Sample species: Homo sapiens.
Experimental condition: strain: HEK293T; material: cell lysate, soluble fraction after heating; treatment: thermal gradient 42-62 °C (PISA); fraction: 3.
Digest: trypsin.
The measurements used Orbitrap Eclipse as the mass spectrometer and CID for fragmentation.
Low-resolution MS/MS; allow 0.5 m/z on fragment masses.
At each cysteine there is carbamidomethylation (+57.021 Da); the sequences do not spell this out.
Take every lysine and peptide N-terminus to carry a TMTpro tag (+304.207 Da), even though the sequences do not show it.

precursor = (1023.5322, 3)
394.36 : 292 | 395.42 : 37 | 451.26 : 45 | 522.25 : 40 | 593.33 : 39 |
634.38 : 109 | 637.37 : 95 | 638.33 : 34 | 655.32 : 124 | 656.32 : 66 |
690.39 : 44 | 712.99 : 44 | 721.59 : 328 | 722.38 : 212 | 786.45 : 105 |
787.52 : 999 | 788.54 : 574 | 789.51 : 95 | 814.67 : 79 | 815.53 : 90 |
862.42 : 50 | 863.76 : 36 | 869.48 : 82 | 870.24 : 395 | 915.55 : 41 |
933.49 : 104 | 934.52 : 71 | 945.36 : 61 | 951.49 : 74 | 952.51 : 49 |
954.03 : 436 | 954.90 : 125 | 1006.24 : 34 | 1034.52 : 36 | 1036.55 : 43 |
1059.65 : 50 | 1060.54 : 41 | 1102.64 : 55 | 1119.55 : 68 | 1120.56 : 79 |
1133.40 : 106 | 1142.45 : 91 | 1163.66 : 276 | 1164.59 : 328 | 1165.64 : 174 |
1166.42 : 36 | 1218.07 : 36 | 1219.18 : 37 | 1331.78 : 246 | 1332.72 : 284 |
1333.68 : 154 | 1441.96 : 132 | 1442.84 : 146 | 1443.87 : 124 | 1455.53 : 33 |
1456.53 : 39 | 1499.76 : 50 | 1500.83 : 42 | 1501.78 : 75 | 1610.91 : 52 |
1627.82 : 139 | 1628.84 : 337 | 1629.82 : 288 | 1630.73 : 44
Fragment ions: 394.36 (y5++), 451.26 (y1), 522.25 (y2), 593.33 (y3), 634.38 (b3), 690.39 (y4), 721.59 (y12++), 787.52 (y5), 788.54 (y5 iso1), 814.67 (b14++), 862.42 (b5), 869.48 (y16++), 915.55 (y6), 933.49 (b6), 934.52 (b6 iso1), 1034.52 (b7), 1059.65 (y8), 1060.54 (y8 iso1), 1163.66 (b8), 1218.07 (y23++), 1331.78 (b10), 1441.96 (y12), 1442.84 (y12 iso1), 1499.76 (b12), 1500.83 (b12 iso1), 1627.82 (b14)
Possible peptides: {"AEEPMATEPAPAGAPGDLGSQPPAAK": "99%"}
Mods: only the fixed ones | Elemental formula: C121[13C]14H216N30[15N]4O44S | Calculated monoisotopic mass: 3067.5781 Da | Error: -1.1 ppm | Explained intensity: 47% | From protein: Clustered mitochondria protein homolog (CLUH, O75153) | Location: 1276-1301 | Protein's organism: Homo sapiens | Order taken from the database: A1-E3, P4-M5, P9-A10, P11-A12, G13-A14, P15-L18, G19-S20